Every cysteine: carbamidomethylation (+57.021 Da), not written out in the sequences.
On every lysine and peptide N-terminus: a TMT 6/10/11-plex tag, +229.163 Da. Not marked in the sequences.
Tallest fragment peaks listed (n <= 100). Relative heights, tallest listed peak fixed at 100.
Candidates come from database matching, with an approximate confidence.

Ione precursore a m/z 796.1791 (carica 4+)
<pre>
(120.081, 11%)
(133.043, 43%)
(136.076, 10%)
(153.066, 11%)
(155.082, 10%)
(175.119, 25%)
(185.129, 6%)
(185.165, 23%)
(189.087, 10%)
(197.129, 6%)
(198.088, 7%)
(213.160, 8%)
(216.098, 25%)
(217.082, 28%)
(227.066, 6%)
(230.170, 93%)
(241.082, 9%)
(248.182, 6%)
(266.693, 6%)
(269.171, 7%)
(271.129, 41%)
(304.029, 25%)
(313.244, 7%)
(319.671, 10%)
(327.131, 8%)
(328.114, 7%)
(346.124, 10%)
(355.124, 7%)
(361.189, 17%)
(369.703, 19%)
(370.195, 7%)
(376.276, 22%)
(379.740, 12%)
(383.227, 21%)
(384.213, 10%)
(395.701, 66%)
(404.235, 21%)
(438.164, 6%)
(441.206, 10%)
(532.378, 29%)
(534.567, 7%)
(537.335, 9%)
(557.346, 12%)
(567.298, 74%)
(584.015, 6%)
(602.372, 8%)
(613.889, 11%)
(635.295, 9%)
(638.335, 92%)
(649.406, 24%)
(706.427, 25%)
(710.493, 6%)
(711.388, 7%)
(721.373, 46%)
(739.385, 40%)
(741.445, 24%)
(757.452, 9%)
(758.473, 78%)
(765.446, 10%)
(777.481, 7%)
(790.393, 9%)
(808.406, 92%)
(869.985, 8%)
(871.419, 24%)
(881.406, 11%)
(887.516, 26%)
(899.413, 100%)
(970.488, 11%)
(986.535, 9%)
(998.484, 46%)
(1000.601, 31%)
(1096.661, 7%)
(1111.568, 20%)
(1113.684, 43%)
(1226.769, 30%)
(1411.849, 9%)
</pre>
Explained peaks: [(175.119, "y1+"), (532.378, "y2+"), (266.693, "y2++"), (758.473, "y4+"), (379.740, "y4++"), (887.516, "y5+"), (1000.601, "y6+"), (1113.684, "y7+"), (557.346, "y7++"), (1226.769, "y8+"), (613.889, "y8++"), (649.406, "y9++"), (1411.849, "y10+"), (706.427, "y10++"), (986.535, "y15++"), (404.235, "b2+"), (567.298, "b3+"), (638.335, "b4+"), (739.385, "b5+"), (899.413, "b6+"), (998.484, "b7+"), (1111.568, "b8+"), (741.445, "y4-NH3+"), (1096.661, "y7-NH3+"), (869.985, "y13-NH3++"), (721.373, "b5-H2O+"), (881.406, "b6-H2O+"), (711.388, "a5+"), (871.419, "a6+"), (970.488, "a7+"), (185.129, "int(AI)"), (185.165, "int(VL-CO)"), (189.087, "int(SE-CO)"), (198.088, "int(NT-H2O)"), (213.160, "int(VL)"), (216.098, "int(NT)"), (217.082, "int(SE)"), (328.114, "int(SEE-H2O)"), (346.124, "int(SEE)"), (133.043, "C(cam) immonium"), (136.076, "Y immonium"), (230.170, "whole tag")]
Peptide candidates:
- SSYATCVLVSEENTNAIIIEPEKR, 99%
Modified residues: only the fixed ones
Chemical formula: C132[13C]8H231N33[15N]2O46S
Calculated mass: 3180.6742 Da
Error: +4.1 ppm
Bond coverage: 17 of 23
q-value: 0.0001
Precursor neutral mass: 3180.687 Da

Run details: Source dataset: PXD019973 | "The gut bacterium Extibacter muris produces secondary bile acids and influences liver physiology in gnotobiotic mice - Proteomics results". Species of origin: Mus musculus. Recorded for this sample: material: liver. The digest was prepared with trypsin. The data come from Q Exactive HF.